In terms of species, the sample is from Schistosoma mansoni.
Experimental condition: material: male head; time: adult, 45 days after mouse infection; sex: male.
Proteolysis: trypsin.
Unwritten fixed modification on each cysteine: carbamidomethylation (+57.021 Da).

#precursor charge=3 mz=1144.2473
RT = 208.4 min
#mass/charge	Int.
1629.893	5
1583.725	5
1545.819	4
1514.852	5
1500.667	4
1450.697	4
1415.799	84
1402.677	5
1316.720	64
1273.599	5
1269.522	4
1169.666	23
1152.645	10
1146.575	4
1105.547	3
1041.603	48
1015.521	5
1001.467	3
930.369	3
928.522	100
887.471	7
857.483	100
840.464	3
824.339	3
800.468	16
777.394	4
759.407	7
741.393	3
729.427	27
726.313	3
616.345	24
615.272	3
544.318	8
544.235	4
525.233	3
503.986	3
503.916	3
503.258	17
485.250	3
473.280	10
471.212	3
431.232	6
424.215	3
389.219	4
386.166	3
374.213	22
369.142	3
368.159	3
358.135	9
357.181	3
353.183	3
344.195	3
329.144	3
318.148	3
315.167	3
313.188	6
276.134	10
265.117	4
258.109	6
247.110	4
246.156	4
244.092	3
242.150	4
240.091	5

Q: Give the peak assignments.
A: 246.156 [y2 +AR], 374.213 [y3 +Q], 503.258 [y4 +E], 616.345 [y5 +L], 729.427 [y6 +L], 800.468 [y7 +A], 857.483 [y8 +G], 928.522 [y9 +A], 1041.603 [y10 +L], 1169.666 [y11 +Q], 1316.720 [y12 +F], 1415.799 [y13 +V], 1514.852 [y14 +V], 473.280 [b4], 544.318 [b5 +A], 759.407 [b7 +SQ], 887.471 [b8 +Q], 1015.521 [b9 +Q], 485.250 [y4-H2O], 840.464 [y8-NH3], 1152.645 [y11-NH3], 741.393 [b7-H2O], 242.150 [int(QL)], 244.092 [int(AGD)], 247.110 [int(VM[Oxidation])], 258.109 [int(QE)], 276.134 [int(FQ)], 313.188 [int(NVV)], 315.167 [int(TNV)], 318.148 [int(VM[Oxidation]A)], 329.144 [int(QEA)], 368.159 [int(QQE-H2O)], 386.166 [int(QQE)], 389.219 [int(FQL)], 431.232 [int(LVM[Oxidation]A)]

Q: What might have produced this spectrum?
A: ILVM[Oxidation]ASQQQEQEAGDGTNVVFQLAGALLEQAR (99%)

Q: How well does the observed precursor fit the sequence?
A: Computed m/z 1144.2472, giving +0.1 ppm error.

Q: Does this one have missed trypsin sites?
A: There are none.

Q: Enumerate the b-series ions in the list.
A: b4, b5, b7, b8 and b9.

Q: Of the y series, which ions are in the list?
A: y2, y3, y4, y5, y6, y7, y8, y9, y10, y11, y12, y13 and y14.